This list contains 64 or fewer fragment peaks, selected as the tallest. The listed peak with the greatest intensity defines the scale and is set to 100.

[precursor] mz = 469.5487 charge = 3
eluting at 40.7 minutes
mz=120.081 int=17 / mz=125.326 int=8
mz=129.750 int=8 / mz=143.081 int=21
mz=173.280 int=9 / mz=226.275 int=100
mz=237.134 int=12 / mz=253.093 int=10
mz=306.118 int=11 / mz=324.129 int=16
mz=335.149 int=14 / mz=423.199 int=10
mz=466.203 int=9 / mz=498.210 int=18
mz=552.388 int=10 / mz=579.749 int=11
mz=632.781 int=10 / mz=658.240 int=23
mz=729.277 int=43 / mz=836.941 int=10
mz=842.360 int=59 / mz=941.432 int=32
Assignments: 335.149 -> y(2)+, 498.210 -> y(3)+, 658.240 -> y(4)+, 729.277 -> y(5)+, 842.360 -> y(6)+, 941.432 -> y(7)+, 632.781 -> y(10)++, 143.081 -> b(2)+, 466.203 -> b(5)+, 237.134 -> internal-HV, 253.093 -> internal-DH, 324.129 -> internal-ADH, 423.199 -> internal-ADHV
Ranking:
  AAADHVIAC[Carbamidomethyl]YC[Carbamidomethyl]R, probability 99%
Molecular formula: C58H91N19O18S2
Theoretical neutral mass: 1405.6231 Da
Explained intensity: 60%
Cleavages seen: 7 of 11
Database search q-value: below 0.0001
Protein: Uncharacterized protein (CHLRE_06g271950v5, A0A2K3DNG6)
Residues: 481-492
Species: Chlamydomonas reinhardtii
Precursor neutral mass: 1405.624 Da
Residues whose order the peaks leave open: A3-H5, C11-R12

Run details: Species listed for the study: Synechocystis sp. PCC 6803 and Chlamydomonas reinhardtii. Conditions of this sample: extract: co-immunoprecipitation eluate, in-gel trypsin digest. Proteins were proteolysed with trypsin. Fragmented using HCD.